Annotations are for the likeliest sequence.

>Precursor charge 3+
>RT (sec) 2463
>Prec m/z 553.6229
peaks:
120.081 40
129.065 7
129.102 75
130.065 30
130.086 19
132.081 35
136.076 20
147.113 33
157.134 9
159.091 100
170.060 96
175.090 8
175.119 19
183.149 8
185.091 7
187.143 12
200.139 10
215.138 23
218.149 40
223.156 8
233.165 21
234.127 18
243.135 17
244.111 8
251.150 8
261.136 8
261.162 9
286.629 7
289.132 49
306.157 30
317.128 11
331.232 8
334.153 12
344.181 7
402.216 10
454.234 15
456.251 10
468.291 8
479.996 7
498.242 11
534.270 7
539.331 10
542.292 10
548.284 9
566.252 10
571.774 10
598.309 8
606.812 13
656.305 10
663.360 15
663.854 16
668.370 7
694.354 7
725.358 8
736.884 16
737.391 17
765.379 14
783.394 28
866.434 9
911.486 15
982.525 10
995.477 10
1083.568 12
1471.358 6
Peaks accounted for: -
Likeliest peptide: no peptide assigned

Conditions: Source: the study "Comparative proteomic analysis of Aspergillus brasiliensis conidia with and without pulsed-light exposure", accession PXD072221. Organism of origin: Aspergillus brasiliensis CBS 101740. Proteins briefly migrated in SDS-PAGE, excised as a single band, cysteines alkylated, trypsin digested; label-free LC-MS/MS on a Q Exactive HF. Sample details: strain: CBS 101740; material: conidia; treatment: pulsed light; dose: 1.24 J/cm2. Digestion: trypsin. Data acquired on Q Exactive HF.